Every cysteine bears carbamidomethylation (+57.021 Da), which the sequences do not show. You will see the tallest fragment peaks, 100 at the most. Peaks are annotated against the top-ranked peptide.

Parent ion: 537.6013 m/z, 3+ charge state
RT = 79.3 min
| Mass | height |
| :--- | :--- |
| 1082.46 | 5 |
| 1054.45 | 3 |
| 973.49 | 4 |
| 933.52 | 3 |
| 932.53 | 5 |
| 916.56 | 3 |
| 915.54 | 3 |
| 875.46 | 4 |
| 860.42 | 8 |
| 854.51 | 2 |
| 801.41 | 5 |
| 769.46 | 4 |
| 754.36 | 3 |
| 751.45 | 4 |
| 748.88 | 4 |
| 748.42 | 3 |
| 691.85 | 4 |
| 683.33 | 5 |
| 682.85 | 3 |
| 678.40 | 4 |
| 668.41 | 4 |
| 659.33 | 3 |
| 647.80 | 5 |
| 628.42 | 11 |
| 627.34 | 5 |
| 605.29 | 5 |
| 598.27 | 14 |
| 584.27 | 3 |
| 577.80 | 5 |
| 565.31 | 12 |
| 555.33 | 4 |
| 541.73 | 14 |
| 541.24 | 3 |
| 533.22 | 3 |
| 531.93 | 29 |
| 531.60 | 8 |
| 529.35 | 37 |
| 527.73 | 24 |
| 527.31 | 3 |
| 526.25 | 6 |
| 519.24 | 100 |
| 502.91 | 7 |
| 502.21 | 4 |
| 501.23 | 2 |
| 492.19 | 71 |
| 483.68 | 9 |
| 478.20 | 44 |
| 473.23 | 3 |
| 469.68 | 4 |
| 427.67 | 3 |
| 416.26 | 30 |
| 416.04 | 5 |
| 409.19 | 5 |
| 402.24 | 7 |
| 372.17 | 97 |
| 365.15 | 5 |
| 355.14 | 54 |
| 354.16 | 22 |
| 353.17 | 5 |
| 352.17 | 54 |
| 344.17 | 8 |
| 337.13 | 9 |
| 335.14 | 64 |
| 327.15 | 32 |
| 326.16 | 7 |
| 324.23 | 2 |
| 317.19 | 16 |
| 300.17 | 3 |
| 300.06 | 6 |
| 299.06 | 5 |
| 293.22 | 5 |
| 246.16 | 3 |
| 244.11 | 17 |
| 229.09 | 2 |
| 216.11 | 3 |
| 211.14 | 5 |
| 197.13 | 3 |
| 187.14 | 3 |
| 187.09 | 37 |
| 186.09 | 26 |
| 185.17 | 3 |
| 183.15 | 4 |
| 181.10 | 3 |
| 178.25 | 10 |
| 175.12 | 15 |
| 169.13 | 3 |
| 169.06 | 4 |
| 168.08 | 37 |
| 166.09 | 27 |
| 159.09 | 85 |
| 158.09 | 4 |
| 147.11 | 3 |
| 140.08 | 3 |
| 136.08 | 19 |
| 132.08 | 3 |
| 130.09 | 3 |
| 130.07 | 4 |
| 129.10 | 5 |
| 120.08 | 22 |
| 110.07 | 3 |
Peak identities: 175.12 is y1, 246.16 is y2, 317.19 is y3, 416.26 is y4, 529.35 is y5, 628.42 is y6, 577.80 is y10²⁺, 627.34 is y11²⁺, 691.85 is y12²⁺, 748.88 is y13²⁺, 229.09 is b2, 1082.46 is b9, 158.09 is y1-NH3, 300.17 is y3-NH3, 682.85 is y12-H2O²⁺, 683.33 is y12-NH3²⁺, 1054.45 is a9, 531.60 is prec-H2O³⁺, 531.93 is prec-NH3³⁺, 136.08 is imm(Y)
ID: NNEVYVPEVLVAAR plus a calcium ion in place of two protons (+37.947 Da), site not determined
Assignment confidence: moderate
Next best: none

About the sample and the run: Sample organism: Moorella thermoacetica ATCC 39073. Conditions of this sample: strain: ATCC 39073. Peptides were generated by digestion with trypsin. Fragment spectra were generated by HCD and measured on Orbitrap Fusion Lumos.